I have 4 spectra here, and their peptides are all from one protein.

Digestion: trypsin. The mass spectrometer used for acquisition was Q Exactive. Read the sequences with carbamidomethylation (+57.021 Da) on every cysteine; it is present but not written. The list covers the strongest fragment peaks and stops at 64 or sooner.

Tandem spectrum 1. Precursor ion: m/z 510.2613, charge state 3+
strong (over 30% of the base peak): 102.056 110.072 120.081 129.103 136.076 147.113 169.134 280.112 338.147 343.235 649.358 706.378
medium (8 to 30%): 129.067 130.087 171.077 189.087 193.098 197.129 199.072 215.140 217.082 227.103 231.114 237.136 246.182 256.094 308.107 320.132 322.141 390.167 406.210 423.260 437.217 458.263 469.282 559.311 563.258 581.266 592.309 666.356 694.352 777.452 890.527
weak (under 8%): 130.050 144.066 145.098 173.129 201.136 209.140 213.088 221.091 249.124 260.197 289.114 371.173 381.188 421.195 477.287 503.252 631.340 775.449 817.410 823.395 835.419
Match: AEHVSGLEFTDPVK
Probability: 99%
Assignments:
102.06 → Imm-E
110.07 → Imm-H
120.08 → Imm-F
129.10 → y1-H2O
130.09 → y1-NH3
147.11 → y1
169.13 → internal PV-CO
189.09 → internal TD-CO
197.13 → internal PV
199.07 → internal TD-H2O
209.14 → internal HV-CO
213.09 → internal DP
217.08 → internal TD
231.11 → internal FT-H2O
237.14 → internal HV
246.18 → y2
249.12 → internal FT
320.13 → b3-H2O
338.15 → b3
343.24 → y3
381.19 → internal HVSG
437.22 → b4
458.26 → y4
559.31 → y5
563.26 → b6-H2O
581.27 → b6
666.36 → a7
694.35 → b7
706.38 → y6
817.41 → y7-H2O
823.40 → b8
835.42 → y7

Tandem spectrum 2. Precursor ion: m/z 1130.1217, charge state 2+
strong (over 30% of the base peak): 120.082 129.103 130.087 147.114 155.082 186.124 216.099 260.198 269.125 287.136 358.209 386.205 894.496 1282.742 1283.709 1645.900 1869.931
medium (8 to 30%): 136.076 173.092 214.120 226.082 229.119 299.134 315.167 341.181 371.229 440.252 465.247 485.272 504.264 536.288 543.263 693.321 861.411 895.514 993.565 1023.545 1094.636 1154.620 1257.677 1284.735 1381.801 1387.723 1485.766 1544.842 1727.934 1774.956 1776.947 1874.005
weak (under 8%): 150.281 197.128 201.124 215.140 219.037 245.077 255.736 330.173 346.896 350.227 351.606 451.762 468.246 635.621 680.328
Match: ATNVVETYVPIRDALIDEIK
Probability: 99%
Assignments:
129.10 → y1-H2O
130.09 → y1-NH3
136.08 → Imm-Y
147.11 → y1
155.08 → b2-H2O
173.09 → b2
186.12 → internal NV-CO
197.13 → internal VP
201.12 → internal VE-CO
214.12 → internal NV
216.10 → internal TN
229.12 → internal VE
245.08 → internal DE
260.20 → y2
269.13 → b3-H2O
287.14 → b3
315.17 → internal TNV
358.21 → a4
371.23 → y3-H2O
386.21 → b4
468.25 → b5-NH3
485.27 → b5
504.26 → y4
861.41 → b8-NH3
1282.74 → y11
1381.80 → y12
1544.84 → y13
1645.90 → y14
1774.96 → y15
1874.01 → y16

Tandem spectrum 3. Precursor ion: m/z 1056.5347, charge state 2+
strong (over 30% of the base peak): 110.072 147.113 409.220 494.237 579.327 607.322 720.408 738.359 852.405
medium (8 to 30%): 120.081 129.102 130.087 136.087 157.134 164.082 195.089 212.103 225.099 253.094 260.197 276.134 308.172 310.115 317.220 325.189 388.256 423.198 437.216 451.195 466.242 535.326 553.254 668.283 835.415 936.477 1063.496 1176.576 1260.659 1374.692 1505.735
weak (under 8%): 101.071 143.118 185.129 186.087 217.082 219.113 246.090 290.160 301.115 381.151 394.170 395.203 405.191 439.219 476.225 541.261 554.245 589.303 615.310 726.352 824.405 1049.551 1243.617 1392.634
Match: AIDHGIMNPNITDGQFAGLK
Probability: 99%
Assignments:
101.07 → Imm-Q
110.07 → Imm-H
120.08 → Imm-F
129.10 → y1-H2O
130.09 → y1-NH3
147.11 → y1
157.13 → a2
185.13 → b2
186.09 → internal GQ
195.09 → internal HG
212.10 → internal NP
217.08 → internal TD
219.11 → internal FA
225.10 → internal DH-CO
246.09 → internal MN
253.09 → internal DH
260.20 → y2
276.13 → internal QF
301.12 → internal DGQ
308.17 → internal HGI
310.12 → internal DHG
317.22 → y3
325.19 → internal PNI
388.26 → y4
409.22 → a4
423.20 → internal IDHG
437.22 → b4
466.24 → a5
476.23 → b5-H2O
494.24 → b5
535.33 → y5
541.26 → internal PNITD
579.33 → a6
589.30 → b6-H2O
607.32 → b6
720.41 → y7
738.36 → b7
824.41 → a8
835.42 → y8
852.41 → b8
936.48 → y9
1049.55 → y10
1063.50 → b10
1176.58 → b11
1243.62 → y12-NH3
1260.66 → y12
1374.69 → y13
1392.63 → b13
1505.74 → y14

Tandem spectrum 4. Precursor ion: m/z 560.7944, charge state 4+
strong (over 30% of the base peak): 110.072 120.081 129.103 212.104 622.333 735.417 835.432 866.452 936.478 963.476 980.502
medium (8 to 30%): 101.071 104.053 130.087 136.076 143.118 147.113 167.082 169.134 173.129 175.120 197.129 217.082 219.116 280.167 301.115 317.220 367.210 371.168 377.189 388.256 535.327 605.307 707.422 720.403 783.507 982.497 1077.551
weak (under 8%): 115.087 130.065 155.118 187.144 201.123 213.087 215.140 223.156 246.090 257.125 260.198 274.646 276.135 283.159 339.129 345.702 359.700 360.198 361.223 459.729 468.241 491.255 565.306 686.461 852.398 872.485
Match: KAIDHGIMNPNITDGQFAGLK
Probability: 99%
Assignments:
101.07 → Imm-Q
104.05 → Imm-M
110.07 → Imm-H
120.08 → Imm-F
129.10 → y1-H2O
130.09 → y1-NH3
147.11 → y1
187.14 → internal IT-CO
197.13 → internal IT-H2O
212.10 → internal NP
215.14 → internal IT
217.08 → internal TD
246.09 → internal MN
260.20 → y2
274.65 → b5-NH3++
276.14 → internal QF
283.16 → b5++
301.12 → internal DGQ
317.22 → y3
359.70 → b7-NH3++
388.26 → y4
535.33 → y5
565.31 → b5
605.31 → b6-NH3
622.33 → b6
707.42 → a7
720.40 → y7
735.42 → b7
835.43 → y8
866.45 → b8
936.48 → y9
963.48 → b9-NH3
980.50 → b9
1077.55 → b10

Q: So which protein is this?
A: 5'-Nucleotidase C-terminal domain-containing protein (HMPREF9195_01411, A0AA87NRB0, Treponema medium).

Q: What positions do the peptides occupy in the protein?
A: AEHVSGLEFTDPVK (199-212), KAIDHGIMNPNITDGQFAGLK (428-448), AIDHGIMNPNITDGQFAGLK (429-448), ATNVVETYVPIRDALIDEIK (498-517).

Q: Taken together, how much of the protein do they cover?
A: The protein has 535 residues and they cover 55 of them (10%).